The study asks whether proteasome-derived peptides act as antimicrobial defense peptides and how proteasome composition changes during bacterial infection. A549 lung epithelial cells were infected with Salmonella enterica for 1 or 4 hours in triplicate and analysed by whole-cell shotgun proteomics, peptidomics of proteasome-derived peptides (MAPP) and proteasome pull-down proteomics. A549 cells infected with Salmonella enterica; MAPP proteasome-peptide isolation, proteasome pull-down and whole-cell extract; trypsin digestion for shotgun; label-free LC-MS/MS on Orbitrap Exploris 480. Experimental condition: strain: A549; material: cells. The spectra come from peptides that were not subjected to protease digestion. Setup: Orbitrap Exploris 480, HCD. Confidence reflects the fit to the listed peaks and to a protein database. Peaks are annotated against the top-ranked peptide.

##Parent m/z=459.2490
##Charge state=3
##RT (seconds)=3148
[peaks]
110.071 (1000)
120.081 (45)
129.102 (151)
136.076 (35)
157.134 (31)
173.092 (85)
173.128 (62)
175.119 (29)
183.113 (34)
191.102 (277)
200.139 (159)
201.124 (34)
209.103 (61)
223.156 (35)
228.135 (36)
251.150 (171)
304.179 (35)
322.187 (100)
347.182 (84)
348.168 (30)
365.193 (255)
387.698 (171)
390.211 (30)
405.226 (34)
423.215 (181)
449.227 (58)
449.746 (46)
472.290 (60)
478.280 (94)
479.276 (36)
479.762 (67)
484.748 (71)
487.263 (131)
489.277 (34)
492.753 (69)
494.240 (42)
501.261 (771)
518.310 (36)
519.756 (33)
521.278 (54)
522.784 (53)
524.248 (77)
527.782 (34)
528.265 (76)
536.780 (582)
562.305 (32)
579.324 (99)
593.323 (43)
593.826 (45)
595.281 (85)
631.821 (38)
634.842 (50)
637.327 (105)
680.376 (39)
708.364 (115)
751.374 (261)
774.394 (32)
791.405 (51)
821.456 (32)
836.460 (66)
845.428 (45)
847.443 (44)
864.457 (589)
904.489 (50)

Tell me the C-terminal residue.
A (alanine).

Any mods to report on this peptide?
Negative.

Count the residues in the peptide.
Residue count: 13.

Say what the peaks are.
191.10 [y_2], 228.14 [b_2], 365.19 [b_3], 478.28 [b_4], 579.32 [b_5], 751.37 [b_7], 864.46 [b_8], 501.26 [b_9 2+], 536.78 [b_10 2+], 593.32 [b_11 2+], 173.09 [y_2-H2O], 304.18 [y_6-H2O 2+], 347.18 [b_3-H2O], 348.17 [b_3-NH3], 492.75 [b_9-NH3 2+], 528.27 [b_10-NH3 2+], 634.84 [b_12-H2O 2+], 200.14 [a_2], 836.46 [a_8], 209.10 [int(HA)], 223.16 [int(LH-CO)], 251.15 [int(LH)], 322.19 [int(IHA)], 110.07 [imm(H)], 593.83 [b_11 2+ M+1]

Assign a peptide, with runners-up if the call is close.
NLHLTGDIHAITA, probability 99%

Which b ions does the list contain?
b2, b3, b4, b5, b7, b8, b9, b10 and b11.

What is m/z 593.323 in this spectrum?
m/z 593.323 is assigned as b_11 2+, that is, the first 11 residues (NLHLTGDIHAI), charge 2+.

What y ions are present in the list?
y2.